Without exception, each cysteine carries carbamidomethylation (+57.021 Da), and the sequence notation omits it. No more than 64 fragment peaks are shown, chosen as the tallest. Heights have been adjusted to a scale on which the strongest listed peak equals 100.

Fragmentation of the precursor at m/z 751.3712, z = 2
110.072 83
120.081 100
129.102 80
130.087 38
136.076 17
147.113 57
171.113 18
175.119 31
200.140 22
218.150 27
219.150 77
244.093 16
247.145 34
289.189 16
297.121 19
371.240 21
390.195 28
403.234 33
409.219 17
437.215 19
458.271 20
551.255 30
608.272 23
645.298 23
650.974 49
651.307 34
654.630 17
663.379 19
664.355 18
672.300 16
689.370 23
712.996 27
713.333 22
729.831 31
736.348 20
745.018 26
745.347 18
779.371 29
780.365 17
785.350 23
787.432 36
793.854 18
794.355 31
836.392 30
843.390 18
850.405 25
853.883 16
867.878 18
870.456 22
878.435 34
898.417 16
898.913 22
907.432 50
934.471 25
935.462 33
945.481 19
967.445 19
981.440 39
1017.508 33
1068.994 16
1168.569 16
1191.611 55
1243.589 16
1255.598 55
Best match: FVSSFM(ox)SELSPVR, high
Modified residues: oxidation on M6; Mass error: -0.3 ppm; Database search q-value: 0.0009; Organism: Homo sapiens; Measured neutral mass: 1500.728 Da; Residues whose order the peaks leave open: F1-V2, S4-F5, S7-L9, P11-V12
Fragment ions:
F immonium: 120.081
a(2): 219.150
y(11): 1255.598
y(7): 787.432
b(2): 247.145
y(1): 175.119
y(8): 934.471
y(3): 371.240
y(4): 458.271
y(10): 1168.569

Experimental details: Taxonomy: Homo sapiens. Sample conditions: material: cells; extract: anti-Flag immunoprecipitation. The peptides result from digestion with trypsin. Measured on Q Exactive HF (HCD).